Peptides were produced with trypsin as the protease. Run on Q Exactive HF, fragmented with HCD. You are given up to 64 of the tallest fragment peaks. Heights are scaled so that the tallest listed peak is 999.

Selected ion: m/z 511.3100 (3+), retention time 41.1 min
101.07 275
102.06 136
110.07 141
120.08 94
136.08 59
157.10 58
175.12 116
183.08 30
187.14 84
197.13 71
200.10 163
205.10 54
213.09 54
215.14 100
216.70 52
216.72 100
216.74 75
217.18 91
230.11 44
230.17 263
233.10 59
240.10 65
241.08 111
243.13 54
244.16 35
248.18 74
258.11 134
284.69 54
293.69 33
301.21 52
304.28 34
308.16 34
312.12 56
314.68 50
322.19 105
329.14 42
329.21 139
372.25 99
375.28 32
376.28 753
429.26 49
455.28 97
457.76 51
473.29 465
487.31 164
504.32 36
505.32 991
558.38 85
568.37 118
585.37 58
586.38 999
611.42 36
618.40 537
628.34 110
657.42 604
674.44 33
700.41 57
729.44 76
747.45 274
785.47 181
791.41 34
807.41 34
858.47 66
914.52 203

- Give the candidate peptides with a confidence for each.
  [TMT6plex]-AATLAQELEK[TMT6plex] - 99%

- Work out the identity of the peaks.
  376.28: y1; 505.32: y2; 618.40: y3; 747.45: y4; 301.21: b1; 372.25: b2; 473.29: b3; 586.38: b4; 657.42: b5; 785.47: b6; 914.52: b7; 487.31: y2-H2O; 244.16: y2-H2O^2+; 729.44: y4-H2O; 858.47: y5-NH3; 455.28: b3-H2O; 568.37: b4-H2O; 558.38: a4; 187.14: int TL-CO; 197.13: int TL-H2O; 200.10: int AQ; 215.14: int TL; 230.11: int QE-CO; 240.10: int QE-H2O; 243.13: int EL; 258.11: int QE; 329.14: int AQE; 101.07: immonium Q; 102.06: immonium E; 230.17: intact tag